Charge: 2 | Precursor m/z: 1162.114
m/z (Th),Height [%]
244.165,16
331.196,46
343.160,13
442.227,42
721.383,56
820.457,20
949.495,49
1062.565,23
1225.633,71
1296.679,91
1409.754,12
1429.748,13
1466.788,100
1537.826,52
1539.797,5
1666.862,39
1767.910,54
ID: LVNDLTEAGLAYIEVGSFVSPK as its M+1 isotope, probable, 90%
Modified residues: none
Monoisotopic mass: 2321.2155 Da
Share of listed intensity explained: 97%
Bonds covered: 14 of 21
Measured neutral mass: 2322.213 Da (M+1 peak)
Ions assigned:
  244.17 y2
  331.20 y3
  343.16 internal-NDL
  442.23 b4
  721.38 y7
  820.46 y8
  949.50 y9
  1062.57 y10
  1225.63 y11
  1296.68 y12
  1409.75 y13
  1466.79 y14
  1537.83 y15
  1666.86 y16
  1767.91 y17

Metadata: The sample is from Pseudomonas putida KT2440. Experimental condition: strain: PaW85 (KT2440 isogenic); material: whole cells; genotype: rluA deletion; medium: M9 glucose + casamino acids; time: mid-log phase. Digest: trypsin. Data acquired on LTQ Orbitrap XL.